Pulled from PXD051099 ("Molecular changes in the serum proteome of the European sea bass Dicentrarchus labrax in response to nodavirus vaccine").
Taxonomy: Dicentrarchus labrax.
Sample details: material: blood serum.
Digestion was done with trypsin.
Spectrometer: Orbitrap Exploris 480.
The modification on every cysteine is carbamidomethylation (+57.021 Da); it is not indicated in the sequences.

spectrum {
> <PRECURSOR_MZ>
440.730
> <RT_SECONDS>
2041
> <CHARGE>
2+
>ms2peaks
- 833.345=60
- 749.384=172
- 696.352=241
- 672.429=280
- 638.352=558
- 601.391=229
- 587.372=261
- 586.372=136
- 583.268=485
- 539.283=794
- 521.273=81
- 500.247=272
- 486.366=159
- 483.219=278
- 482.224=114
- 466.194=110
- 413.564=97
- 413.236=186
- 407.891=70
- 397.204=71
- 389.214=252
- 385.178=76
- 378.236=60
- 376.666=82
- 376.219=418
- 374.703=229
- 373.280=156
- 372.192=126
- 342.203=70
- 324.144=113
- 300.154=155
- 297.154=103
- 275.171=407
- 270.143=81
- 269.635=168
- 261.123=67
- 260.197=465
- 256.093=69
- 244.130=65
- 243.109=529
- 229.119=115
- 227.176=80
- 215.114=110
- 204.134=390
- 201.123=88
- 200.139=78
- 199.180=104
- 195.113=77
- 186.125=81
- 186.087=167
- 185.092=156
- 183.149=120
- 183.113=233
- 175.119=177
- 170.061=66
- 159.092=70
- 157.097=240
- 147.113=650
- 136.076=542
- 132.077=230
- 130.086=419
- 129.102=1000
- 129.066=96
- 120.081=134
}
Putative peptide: GGQVYTAGK
Assignment confidence: high
Also possible: n/a
Modifications: none
Elemental formula: C38H61N11O13
Matched intensity: 47%
Backbone bonds with an ion: 6 of 8
Peptide ends: one end was not made by the enzyme
Labelled peaks:
| m/z | ion |
|---|---|
| 147.113 | y1 |
| 204.134 | y2 |
| 275.171 | y3 |
| 376.219 | y4 |
| 539.283 | y5 |
| 270.143 | y5(2+) |
| 638.352 | y6 |
| 243.109 | b3 |
| 129.102 | y1-18 |
| 130.086 | y1-17 |
| 186.125 | y2-18 |
| 521.273 | y5-18 |
| 749.384 | y7-17 |
| 374.703 | y7-18(2+) |
| 215.114 | a3 |
| 136.076 | imm. Y |